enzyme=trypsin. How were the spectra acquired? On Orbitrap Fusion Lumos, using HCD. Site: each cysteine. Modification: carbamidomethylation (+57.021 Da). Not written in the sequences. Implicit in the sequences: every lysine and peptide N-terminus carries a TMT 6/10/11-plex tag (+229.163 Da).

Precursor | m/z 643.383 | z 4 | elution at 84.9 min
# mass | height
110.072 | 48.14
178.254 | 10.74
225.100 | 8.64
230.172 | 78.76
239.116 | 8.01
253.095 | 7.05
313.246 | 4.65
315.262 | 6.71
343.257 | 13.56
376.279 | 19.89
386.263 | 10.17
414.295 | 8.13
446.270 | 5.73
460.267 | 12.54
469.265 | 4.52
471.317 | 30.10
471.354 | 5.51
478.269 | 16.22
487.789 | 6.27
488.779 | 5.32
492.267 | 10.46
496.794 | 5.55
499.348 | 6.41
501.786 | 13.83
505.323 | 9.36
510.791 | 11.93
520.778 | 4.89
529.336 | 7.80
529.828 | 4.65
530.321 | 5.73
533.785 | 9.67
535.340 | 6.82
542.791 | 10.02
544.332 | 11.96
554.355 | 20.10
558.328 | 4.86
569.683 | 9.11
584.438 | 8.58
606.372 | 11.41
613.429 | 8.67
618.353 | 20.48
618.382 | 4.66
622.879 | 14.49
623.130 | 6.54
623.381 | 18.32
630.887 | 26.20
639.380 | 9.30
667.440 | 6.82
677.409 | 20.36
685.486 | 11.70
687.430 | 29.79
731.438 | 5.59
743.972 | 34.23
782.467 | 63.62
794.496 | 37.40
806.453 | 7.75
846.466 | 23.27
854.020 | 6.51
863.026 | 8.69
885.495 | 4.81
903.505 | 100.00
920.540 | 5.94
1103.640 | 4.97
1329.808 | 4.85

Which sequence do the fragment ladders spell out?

The precursor m/z of 643.383 at charge 4+ translates to a neutral mass of 2569.503 Da.

Series: y; read from: C-terminus; start: water plus a proton (19.018):
y1 376.279: +357.261 = K(+229.16)
y2 505.323: +129.044 = E
y3 606.372: +101.049 = T
y4 677.409: +71.037 = A
y5 806.453: +129.044 = E
y6 903.505: +97.052 = P
Taking the last y ion from MH+ leaves 1667.01 = a gap that this step does not resolve

b ions in order from the N-terminus, measured from a proton (1.007):
b1 343.257: +342.250 = L/I with the terminal +229.16
b2 414.295: +71.038 = A
b3 471.317: +57.022 = G
b4 618.353: +147.036 = M(+15.99)
b5 731.438: +113.085 = L/I
b6 846.466: +115.028 = D

Between the cleavages of b 846.466 and y 903.505, by the precursor mass: 821.55 = a gap that this step does not resolve

Result: LAGM(+15.99)LD{821.55}PEATEK, incomplete where a mass is shown. Read L as L or I.

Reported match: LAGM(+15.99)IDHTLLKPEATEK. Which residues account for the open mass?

Gap 821.55 -> HTLLK(+229.16) (821.533)
Its calculated mass is 2569.476 Da, and the precursor gives 2569.503.

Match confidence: near certain
Annotation:
m/z 110.072: imm H
m/z 225.100: internal DH-CO
m/z 230.172: tag ion
m/z 239.116: internal HT
m/z 253.095: internal DH
m/z 315.262: a1+
m/z 343.257: b1+
m/z 376.279: y1+
m/z 414.295: b2+
m/z 471.317: b3+
m/z 471.354: internal LK
m/z 492.267: b7++
m/z 505.323: y2+
m/z 533.785: b8-H2O++
m/z 542.791: b8++
m/z 554.355: b4-CH4SO+
m/z 584.438: internal LLK
m/z 606.372: y3+
m/z 618.353: b4+
m/z 630.887: y7++
m/z 667.440: b5-CH4SO+
m/z 677.409: y4+
m/z 685.486: internal TLLK
m/z 687.430: y8++
m/z 731.438: b5+
m/z 743.972: y9++
m/z 782.467: b6-CH4SO+
m/z 794.496: y10++
m/z 806.453: y5+
m/z 846.466: b6+
m/z 854.020: y11-H2O++
m/z 863.026: y11++
m/z 885.495: y6-H2O+
m/z 903.505: y6+
m/z 920.540: y12++